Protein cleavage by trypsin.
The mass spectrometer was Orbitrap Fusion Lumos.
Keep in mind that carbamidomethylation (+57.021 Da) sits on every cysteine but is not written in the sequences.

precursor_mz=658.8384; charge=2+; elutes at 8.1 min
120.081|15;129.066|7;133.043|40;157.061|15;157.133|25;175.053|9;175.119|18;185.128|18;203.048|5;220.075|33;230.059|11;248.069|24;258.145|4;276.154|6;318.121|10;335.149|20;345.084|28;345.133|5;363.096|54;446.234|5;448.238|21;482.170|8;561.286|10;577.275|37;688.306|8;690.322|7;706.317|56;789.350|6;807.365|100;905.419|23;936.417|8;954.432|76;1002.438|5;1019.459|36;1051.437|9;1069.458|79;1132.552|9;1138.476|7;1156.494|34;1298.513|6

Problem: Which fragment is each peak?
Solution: {"a(2)": 157.13, "b(2)": 185.13, "y(2)-H2O": 258.15, "y(2)": 276.15, "y(5)": 561.29, "y(6)": 690.32, "y(8)": 905.42, "y(9)-NH3": 1002.44, "y(9)": 1019.46, "y(10)": 1132.55}

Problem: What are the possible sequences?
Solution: ALINSQELGDEK
Confidence in the match: secure

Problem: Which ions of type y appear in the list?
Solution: y2, y5, y6, y8, y9 and y10.

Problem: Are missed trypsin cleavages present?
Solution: No.